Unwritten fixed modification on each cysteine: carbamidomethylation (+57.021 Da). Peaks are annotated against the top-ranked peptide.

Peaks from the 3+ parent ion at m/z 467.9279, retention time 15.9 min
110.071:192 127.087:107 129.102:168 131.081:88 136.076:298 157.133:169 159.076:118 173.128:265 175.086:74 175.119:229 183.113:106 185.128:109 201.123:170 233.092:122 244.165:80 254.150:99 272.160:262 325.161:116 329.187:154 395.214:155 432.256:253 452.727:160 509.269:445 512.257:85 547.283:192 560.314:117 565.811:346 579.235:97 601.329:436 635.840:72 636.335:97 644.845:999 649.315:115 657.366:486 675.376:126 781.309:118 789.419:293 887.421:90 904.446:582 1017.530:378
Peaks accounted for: [(175.119, "y1 +R"), (432.256, "y3 +KE"), (547.283, "y4 +D"), (675.376, "y5 +K"), (789.419, "y6 +N"), (395.214, "y6++"), (904.446, "y7 +D"), (452.727, "y7++"), (1017.530, "y8 +L"), (509.269, "y8++"), (565.811, "y9++ +L"), (601.329, "y10++ +A"), (644.845, "y11++ +S"), (201.123, "b2 +IS"), (272.160, "b3 +A"), (657.366, "y5-H2O"), (329.187, "y5-H2O++"), (887.421, "y7-NH3"), (635.840, "y11-H2O++"), (636.335, "y11-NH3++"), (183.113, "b2-H2O"), (254.150, "b3-H2O"), (173.128, "a2"), (244.165, "a3"), (131.081, "internal-SA-CO"), (157.133, "internal-AL-CO"), (159.076, "internal-SA"), (185.128, "internal-AL")]
Peptide: ISALLDNKDKER - secure, 99%
Formula: C59H104N18O21 | Monoisotopic mass: 1400.7623 Da | Matched intensity: 81% | Backbone bonds with an ion: 10 of 11 | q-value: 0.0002 | Protein match: Protein phosphatase 1 regulatory subunit 12B (PPP1R12B, O60237) | Protein positions: 477-488 | Species: Homo sapiens | Precursor neutral mass: 1400.762 Da | Order taken from the database: K10-E11

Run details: In terms of species, the sample is from Homo sapiens. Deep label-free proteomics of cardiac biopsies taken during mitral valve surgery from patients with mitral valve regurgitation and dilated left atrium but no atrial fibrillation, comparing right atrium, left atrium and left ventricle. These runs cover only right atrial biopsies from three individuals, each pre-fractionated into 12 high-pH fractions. Recorded for this sample: material: right atrium biopsy; clinical group: mitral valve regurgitation; fraction: 1. Enzyme used for proteolysis: trypsin. Note that the data were acquired on Q Exactive with HCD fragmentation.